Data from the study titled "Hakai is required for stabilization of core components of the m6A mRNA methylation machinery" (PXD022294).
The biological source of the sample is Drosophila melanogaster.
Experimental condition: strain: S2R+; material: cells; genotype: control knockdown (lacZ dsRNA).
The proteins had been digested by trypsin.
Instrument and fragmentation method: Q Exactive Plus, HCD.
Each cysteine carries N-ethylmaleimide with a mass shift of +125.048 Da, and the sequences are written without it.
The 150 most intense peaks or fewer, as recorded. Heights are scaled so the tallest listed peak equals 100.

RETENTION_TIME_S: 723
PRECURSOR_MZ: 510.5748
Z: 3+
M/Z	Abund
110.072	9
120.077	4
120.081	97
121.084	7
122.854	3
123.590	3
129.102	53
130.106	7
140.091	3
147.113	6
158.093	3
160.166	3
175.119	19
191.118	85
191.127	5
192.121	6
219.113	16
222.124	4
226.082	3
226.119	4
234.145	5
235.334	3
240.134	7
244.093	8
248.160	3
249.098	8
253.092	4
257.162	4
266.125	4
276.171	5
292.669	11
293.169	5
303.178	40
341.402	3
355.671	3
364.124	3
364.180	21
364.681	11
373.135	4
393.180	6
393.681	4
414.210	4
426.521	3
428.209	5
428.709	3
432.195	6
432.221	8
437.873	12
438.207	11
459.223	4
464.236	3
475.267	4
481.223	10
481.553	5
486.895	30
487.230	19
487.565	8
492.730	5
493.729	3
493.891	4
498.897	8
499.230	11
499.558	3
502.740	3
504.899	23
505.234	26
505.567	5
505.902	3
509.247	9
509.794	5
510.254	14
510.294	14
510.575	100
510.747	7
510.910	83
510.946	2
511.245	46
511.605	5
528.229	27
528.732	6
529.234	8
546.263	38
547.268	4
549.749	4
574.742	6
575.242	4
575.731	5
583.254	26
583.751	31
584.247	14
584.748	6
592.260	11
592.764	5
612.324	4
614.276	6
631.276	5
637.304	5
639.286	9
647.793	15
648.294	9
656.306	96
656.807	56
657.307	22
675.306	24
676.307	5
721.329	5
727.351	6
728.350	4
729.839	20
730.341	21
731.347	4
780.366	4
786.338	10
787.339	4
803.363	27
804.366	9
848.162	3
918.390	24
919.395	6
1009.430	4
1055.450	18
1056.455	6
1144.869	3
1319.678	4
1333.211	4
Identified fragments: 175.119 y1+; 303.178 y2+; 432.221 y3+; 546.263 y4+; 675.306 y5+; 803.363 y6+; 918.390 y7+; 1055.450 y8+; 528.229 y8++; 592.260 y9++; 656.306 y10++; 437.873 y10+++; 729.839 y11++; 486.895 y11+++; 219.113 b2+; 475.267 b4+; 612.324 b5+; 727.351 b6+; 364.180 b6++; 428.209 b7++; 492.730 b8++; 549.749 b9++; 614.276 b10++; 158.093 y1-NH3+; 414.210 y3-H2O+; 786.338 y6-NH3+; 393.180 y6-H2O++; 583.254 y9-H2O++; 647.793 y10-NH3++; 721.329 y11-NH3++; 191.118 a2+; 504.899 parent-NH3+++; 510.575 parent+++; 244.093 int DQ; 253.092 int HD; 257.162 int KQ; 266.125 int QH; 276.171 int FK; 373.135 int DQE; 509.247 int KQHD; 110.072 immonium H; 120.081 immonium F; 121.084 immonium F M+1; 192.121 a2+ M+1; 364.681 b6++ M+1; 393.681 y6-H2O++ M+1; 428.709 b7++ M+1; 438.207 y10+++ M+1; 487.230 y11+++ M+1; 487.565 y11+++ M+2; 505.234 parent-NH3+++ M+1; 505.567 parent-NH3+++ M+2; 505.902 parent-NH3+++ M+3; 510.910 parent+++ M+1; 511.245 parent+++ M+2; 528.732 y8++ M+1; 547.268 y4+ M+1; 583.751 y9-H2O++ M+1; 592.764 y9++ M+1; 648.294 y10-NH3++ M+1; 656.807 y10++ M+1; 657.307 y10++ M+2; 676.307 y5+ M+1; 728.350 b6+ M+1; 730.341 y11++ M+1; 787.339 y6-NH3+ M+1; 804.366 y6+ M+1; 919.395 y7+ M+1; 1056.455 y8+ M+1
Likeliest peptide: AFKQHDQENEQR 99%
Chemical formula: C63H96N22O23; Calculated monoisotopic mass: 1528.7019 Da; Precursor error: +0.5 ppm; Bond coverage: 11 of 11; Measured neutral mass: 1528.703 Da